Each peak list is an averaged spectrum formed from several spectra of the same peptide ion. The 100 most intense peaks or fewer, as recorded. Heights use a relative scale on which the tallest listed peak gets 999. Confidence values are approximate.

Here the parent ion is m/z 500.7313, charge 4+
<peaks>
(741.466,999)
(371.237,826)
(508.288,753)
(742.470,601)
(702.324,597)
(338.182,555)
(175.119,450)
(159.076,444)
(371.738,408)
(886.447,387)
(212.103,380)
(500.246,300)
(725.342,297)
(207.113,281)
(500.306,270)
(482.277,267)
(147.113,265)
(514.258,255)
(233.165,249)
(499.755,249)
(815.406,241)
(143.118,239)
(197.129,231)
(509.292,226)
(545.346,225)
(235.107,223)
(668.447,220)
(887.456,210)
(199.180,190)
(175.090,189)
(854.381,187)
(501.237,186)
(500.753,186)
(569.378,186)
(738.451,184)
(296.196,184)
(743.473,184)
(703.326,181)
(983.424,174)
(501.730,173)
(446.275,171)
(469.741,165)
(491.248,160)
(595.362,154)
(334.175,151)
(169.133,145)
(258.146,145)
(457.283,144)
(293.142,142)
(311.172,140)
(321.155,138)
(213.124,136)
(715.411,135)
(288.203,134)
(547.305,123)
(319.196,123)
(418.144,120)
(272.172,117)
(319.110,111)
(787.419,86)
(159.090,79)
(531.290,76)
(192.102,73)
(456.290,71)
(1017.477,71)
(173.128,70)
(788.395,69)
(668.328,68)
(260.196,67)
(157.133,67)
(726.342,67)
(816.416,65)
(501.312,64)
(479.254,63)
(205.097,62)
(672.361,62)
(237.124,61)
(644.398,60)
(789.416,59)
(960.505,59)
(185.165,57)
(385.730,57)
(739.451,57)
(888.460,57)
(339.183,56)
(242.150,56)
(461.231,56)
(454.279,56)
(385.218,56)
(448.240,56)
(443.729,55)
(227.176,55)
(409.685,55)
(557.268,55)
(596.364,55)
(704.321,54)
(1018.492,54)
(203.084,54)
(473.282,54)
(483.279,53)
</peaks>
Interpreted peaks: y1 at 175.119 | internal GLA at 242.150 | y2-NH3 at 321.155 | internal GIY at 334.175 | y2 at 338.182 | y2 isotope at 339.183 | b3 at 385.218 | b8^2 at 443.729 | y4 at 508.288 | y4 isotope at 509.292 | b4 at 514.258 | y5 at 668.328 | b6 at 702.324 | b6 isotope at 703.326 | b6 2nd isotope at 704.321 | y6 at 725.342 | y6 isotope at 726.342 | a7 at 787.419 | b7 at 815.406 | b7 isotope at 816.416 | y7 at 854.381 | b8 at 886.447 | b8 isotope at 887.456 | b8 2nd isotope at 888.460 | y8 at 983.424 | b9 at 1017.477 | b9 isotope at 1018.492
Assignment: IRDEMGLAMEEGC[Carbamidomethyl]GIYR - confident
Modifications: carbamidomethylation on C13; Backbone bonds with an ion: 12 of 16; Organism: Escherichia coli; Residues whose order the peaks leave open: I1-D3, M5-G6, G14-I15

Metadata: Source species: Escherichia coli. Ions fragmented via HCD.